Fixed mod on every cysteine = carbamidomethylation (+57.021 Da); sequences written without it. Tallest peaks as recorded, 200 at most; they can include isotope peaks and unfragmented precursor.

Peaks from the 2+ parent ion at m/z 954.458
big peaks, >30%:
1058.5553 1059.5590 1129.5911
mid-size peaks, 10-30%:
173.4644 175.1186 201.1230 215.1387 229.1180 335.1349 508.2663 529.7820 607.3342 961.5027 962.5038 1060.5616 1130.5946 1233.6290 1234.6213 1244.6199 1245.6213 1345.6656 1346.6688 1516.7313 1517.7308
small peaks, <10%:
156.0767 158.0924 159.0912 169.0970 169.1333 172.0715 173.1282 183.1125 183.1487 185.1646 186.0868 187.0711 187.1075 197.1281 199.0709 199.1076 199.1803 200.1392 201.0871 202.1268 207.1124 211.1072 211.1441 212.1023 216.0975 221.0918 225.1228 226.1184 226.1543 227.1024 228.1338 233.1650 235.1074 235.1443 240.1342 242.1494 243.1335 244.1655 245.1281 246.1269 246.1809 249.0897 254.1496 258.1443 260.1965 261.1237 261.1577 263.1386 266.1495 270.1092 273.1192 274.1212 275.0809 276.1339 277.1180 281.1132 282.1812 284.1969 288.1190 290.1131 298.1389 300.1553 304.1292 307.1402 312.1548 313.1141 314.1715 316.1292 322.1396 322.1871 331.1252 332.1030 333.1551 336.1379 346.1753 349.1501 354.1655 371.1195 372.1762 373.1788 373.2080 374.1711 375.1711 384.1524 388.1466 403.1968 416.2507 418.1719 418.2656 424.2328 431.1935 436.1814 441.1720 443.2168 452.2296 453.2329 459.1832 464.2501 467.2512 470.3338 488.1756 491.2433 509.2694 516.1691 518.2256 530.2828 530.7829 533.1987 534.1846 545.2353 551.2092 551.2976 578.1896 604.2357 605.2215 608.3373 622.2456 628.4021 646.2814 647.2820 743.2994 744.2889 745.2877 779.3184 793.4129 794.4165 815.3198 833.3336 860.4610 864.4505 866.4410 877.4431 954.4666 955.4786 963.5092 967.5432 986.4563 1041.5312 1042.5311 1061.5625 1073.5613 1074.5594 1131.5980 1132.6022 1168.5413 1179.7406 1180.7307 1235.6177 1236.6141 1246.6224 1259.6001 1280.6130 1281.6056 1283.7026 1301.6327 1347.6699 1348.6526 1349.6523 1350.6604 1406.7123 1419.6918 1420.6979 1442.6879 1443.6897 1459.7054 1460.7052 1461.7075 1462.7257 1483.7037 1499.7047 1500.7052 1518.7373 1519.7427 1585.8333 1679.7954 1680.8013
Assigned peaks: 175.1186 [y1+ +R]; 322.1871 [y2+ +F]; 508.2663 [y3+ +W]; 607.3342 [y4+ +V]; 793.4129 [y5+ +W]; 864.4505 [y6+ +A]; 961.5027 [y7+ +P]; 1058.5553 [y8+ +P]; 529.7820 [y8++]; 1129.5911 [y9+ +A]; 1244.6199 [y10+ +D]; 1345.6656 [y11+ +T]; 1459.7054 [y12+ +N]; 1516.7313 [y13+ +G]; 1679.7954 [y14+ +Y]; 229.1180 [b2+ +EV]; 779.3184 [b7+]; 158.0924 [y1-NH3+]; 491.2433 [y3-NH3+]; 1041.5312 [y8-NH3+]; 1442.6879 [y12-NH3+]; 1499.7047 [y13-NH3+]; 211.1072 [b2-H2O+]; 374.1711 [b3-H2O+]; 431.1935 [b4-H2O+]; 545.2353 [b5-H2O+]; 646.2814 [b6-H2O+]; 833.3336 [b8-NH3+]; 201.1230 [a2+]; 169.0970 [internal AP]; 172.0715 [internal GN]; 187.0711 [internal DA]; 216.0975 [internal NT]; 221.0918 [internal YG]; 235.1443 [internal VY-CO]; 263.1386 [internal VY]; 266.1495 [internal APP]; 270.1092 [internal TDA-H2O]; 273.1192 [internal GNT]; 288.1190 [internal TDA]; 313.1141 [internal NTD-H2O]; 331.1252 [internal NTD]; 335.1349 [internal YGN]; 388.1466 [internal GNTD]; 436.1814 [internal YGNT]; 452.2296 [internal PPAW]; 551.2976 [internal PPAWV]; 159.0912 [imm. W]; 202.1268 [a2+ iso1]; 336.1379 [internal YGN iso1]; 375.1711 [b3-H2O+ iso1]; 453.2329 [internal PPAW iso1]; 509.2694 [y3+ iso1]; 530.2828 [y8++ iso1]; 530.7829 [y8++ iso2]; 608.3373 [y4+ iso1]; 647.2820 [b6-H2O+ iso1]; 794.4165 [y5+ iso1]; 962.5038 [y7+ iso1]; 963.5092 [y7+ iso2]; 1042.5311 [y8-NH3+ iso1]; 1059.5590 [y8+ iso1]; 1060.5616 [y8+ iso2]; 1061.5625 [y8+ iso3]; 1130.5946 [y9+ iso1]; 1131.5980 [y9+ iso2]; 1132.6022 [y9+ iso3]; 1245.6213 [y10+ iso1]; 1246.6224 [y10+ iso2]; 1346.6688 [y11+ iso1]; 1347.6699 [y11+ iso2]; 1443.6897 [y12-NH3+ iso1]; 1460.7052 [y12+ iso1]; 1461.7075 [y12+ iso2]; 1500.7052 [y13-NH3+ iso1]; 1517.7308 [y13+ iso1]; 1518.7373 [y13+ iso2]; 1519.7427 [y13+ iso3]; 1680.8013 [y14+ iso1]
Sequence: EVYGNTDAPPAWVWFR
Estimated confidence: confident
Formula: C91H122N22O24
Theoretical neutral mass: 1906.9002 Da
Backbone bonds with an ion: 14 of 15
Observed mass: 1906.901 Da

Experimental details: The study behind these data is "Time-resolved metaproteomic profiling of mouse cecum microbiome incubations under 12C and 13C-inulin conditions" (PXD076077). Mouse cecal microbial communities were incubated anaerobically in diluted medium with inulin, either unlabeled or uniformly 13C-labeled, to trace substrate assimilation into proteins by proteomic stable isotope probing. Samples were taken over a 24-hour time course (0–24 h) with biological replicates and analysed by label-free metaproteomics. The proteins were cleaved with trypsin. Mass spectrometer Orbitrap Fusion, fragmentation HCD.